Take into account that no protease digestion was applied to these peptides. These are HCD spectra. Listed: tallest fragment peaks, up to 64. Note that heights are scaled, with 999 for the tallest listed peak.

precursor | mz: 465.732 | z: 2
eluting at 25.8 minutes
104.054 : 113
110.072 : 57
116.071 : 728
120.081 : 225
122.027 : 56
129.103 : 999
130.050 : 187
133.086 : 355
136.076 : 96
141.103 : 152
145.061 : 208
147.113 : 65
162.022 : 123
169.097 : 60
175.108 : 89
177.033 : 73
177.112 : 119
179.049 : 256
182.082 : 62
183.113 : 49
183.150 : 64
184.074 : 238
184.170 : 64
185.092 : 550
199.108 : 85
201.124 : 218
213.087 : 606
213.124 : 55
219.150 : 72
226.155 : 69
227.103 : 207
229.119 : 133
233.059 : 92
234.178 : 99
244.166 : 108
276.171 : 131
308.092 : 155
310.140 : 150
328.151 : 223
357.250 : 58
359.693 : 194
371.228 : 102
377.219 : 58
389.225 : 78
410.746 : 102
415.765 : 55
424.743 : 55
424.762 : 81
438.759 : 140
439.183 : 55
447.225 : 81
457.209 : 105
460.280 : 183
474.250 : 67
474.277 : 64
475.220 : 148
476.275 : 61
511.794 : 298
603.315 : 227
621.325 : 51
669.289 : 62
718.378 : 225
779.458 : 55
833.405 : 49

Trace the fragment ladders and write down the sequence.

The precursor, m/z 465.732 with charge state 2+, has neutral mass 929.449 Da.

For the y series, read from the C-terminus and start from water plus a proton (19.018):
y1 116.071: +97.053 = P
y2 244.166: +128.095 = K
y(n) 621.325: +377.159 = an unassigned stretch
y(n) 718.378: +97.053 = P
y(n) 833.405: +115.027 = D
Remaining mass between the last y ion and MH+: 97.05 = P

We read the b series from the N-terminus, starting from a proton (1.007):
b2 213.087: +212.080 = tentatively D + P, order unknown
b3 310.140: +97.053 = P
b4 439.183: +129.043 = E

The complement of y 244.166 lies 248.12 from b 439.183: tentatively F + T, order unknown

From these steps alone: PDPE[248.12]KP.

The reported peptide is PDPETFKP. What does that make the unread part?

TF weighs 248.116, for the gap of 248.12.
Calculated mass 929.449 Da; observed 929.449 Da.

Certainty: 99%
Ion assignments: 116.071 [y1], 120.081 [imm(F)], 185.092 [a2], 213.087 [b2], 226.155 [y2-H2O], 244.166 [y2], 310.140 [b3], 328.151 [int(PET)], 359.693 [y6^2+], 377.219 [int(TFK)], 439.183 [b4], 475.220 [int(PETF)], 603.315 [y5-H2O], 621.325 [y5], 669.289 [b6-H2O], 718.378 [y6], 833.405 [y7]